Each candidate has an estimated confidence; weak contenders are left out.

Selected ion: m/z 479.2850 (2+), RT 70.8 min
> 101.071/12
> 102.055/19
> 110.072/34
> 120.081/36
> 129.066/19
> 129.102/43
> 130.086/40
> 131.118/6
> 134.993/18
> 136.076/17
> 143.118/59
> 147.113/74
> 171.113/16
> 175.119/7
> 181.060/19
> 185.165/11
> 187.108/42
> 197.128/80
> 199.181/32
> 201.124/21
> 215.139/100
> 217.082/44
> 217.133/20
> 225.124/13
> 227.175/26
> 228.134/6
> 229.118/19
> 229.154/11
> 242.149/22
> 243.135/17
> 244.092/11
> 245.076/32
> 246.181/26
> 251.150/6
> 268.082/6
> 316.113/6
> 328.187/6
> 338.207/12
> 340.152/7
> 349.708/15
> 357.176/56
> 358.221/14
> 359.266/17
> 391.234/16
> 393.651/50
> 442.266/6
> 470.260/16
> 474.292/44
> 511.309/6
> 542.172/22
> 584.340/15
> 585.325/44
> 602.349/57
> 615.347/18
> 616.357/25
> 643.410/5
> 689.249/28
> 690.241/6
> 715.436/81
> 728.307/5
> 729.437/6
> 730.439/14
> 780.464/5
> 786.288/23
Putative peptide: EILQDLVK (prob. 99%)
Modifications: none
Precursor error: +1.3 ppm
Intensity explained: 46%
Bonds covered: 6 of 7
Protein: Proteasome adapter and scaffold protein ECM29 (ECPAS, Q5VYK3)
Taxon: Homo sapiens
Explained peaks: 147.11 y1 | 246.18 y2 | 359.27 y3 | 474.29 y4 | 602.35 y5 | 715.44 y6 | 358.22 y6^2 | 243.14 b2 | 129.10 y1-18 | 130.09 y1-17 | 229.15 y2-17 | 584.34 y5-18 | 585.33 y5-17 | 349.71 y6-17^2 | 225.12 b2-18 | 338.21 b3-18 | 102.06 a1 | 215.14 a2 | 328.19 int(DLV) | 357.18 int(LQD) | 470.26 int(ILQD) | 101.07 imm(Q)

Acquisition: The sample material stems from Homo sapiens. Conditions of this sample: strain: U2OS; material: cells. Peptides were generated by digestion with trypsin. MS used: Q Exactive.